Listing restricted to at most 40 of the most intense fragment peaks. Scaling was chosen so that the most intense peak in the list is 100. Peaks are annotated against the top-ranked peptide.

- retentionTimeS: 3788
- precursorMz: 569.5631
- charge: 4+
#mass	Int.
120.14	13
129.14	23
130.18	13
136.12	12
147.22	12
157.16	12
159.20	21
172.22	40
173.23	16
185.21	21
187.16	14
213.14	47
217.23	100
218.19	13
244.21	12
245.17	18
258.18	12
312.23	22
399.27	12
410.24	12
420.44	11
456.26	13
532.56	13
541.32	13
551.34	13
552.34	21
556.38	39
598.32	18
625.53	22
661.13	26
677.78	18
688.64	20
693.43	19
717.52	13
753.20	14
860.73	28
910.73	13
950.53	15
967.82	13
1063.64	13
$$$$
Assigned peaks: y_1 (147.22) | y_5 (556.38) | y_6 (693.43) | y_8 (950.53) | y_9 (1063.64) | y_9^2 (532.56) | y_10^2 (625.53) | y_11^2 (661.13) | y_12^2 (717.52) | y_13^2 (753.20) | y_17^2 (967.82) | y_18^3 (677.78) | b_2 (245.17) | y_1-H2O (129.14) | a_2 (217.23) | y_15^2 or b_15^2 (860.73) | imm W (159.20)
Best match: MIPDVSQALAWLEKHPQALK - 99%
Calculated mass: 2274.2195 Da | Explained intensity: 51% | Backbone bonds with an ion: 11 of 19 | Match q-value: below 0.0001 | Precursor neutral mass: 2274.223 Da | Order not shown by the fragments: M1-I2, D4-Q7, E13-K14, P16-L19

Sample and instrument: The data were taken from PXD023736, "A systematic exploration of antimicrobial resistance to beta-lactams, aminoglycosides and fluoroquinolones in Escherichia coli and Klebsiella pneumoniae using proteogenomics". Sample organism: Escherichia coli. Sample details: material: cell pellet; medium: Mueller-Hinton II broth; time: overnight culture. Digested with trypsin. The fragmentation method was HCD, and the measurements were made on Orbitrap Fusion Lumos. The fragment scans are low resolution (about ±0.5 m/z).